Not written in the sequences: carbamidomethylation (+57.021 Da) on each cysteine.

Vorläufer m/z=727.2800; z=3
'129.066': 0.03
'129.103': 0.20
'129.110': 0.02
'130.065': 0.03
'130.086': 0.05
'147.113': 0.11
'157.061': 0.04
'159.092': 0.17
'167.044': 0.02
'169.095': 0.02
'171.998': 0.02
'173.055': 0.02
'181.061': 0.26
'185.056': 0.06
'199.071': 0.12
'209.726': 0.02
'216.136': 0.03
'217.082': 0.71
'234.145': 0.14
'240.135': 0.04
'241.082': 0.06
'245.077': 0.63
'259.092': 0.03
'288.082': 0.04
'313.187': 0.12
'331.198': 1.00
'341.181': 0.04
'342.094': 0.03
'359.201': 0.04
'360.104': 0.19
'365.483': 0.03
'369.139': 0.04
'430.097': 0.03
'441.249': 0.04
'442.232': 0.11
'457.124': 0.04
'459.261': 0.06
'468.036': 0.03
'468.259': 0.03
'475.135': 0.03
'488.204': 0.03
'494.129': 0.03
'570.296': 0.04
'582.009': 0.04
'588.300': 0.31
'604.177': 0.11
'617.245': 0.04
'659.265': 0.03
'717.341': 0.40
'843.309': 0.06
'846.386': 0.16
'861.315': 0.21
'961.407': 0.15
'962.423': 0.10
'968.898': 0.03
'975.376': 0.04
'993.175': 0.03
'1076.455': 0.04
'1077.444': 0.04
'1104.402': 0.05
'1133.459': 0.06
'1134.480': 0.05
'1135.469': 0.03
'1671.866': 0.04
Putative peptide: DEDDEKEWGDDEEEQPSK
Confidence: 90%
Molecular formula: C88H126N22O43
Precursor error: -7.7 ppm
Backbone bonds with an ion: 15 of 17
Protein match: Spliceosome associated factor 3, U4/U6 recycling protein (SART3, Q15020)
Location: 626-643
Taxon: Homo sapiens
Observed mass: 2178.818 Da
Fragment matches: 129.103 y1-H2O, 130.086 y1-NH3, 147.113 y1, 159.092 imm(W), 173.055 internal GD, 216.136 y2-H2O, 217.082 a2, 234.145 y2, 241.082 internal EE-H2O, 245.077 b2, 259.092 internal EE, 288.082 internal GDD, 313.187 y3-H2O, 331.198 y3, 342.094 b3-H2O, 360.104 b3, 441.249 y4-H2O, 442.232 y4-NH3, 457.124 b4-H2O, 459.261 y4, 475.135 b4, 570.296 y5-H2O, 588.300 y5, 604.177 b5, 717.341 y6, 843.309 b7-H2O, 846.386 y7, 861.315 b7, 961.407 y8, 1076.455 y9, 1104.402 b9, 1133.459 y10

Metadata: Biological source: Homo sapiens. Fragmentation was done with HCD.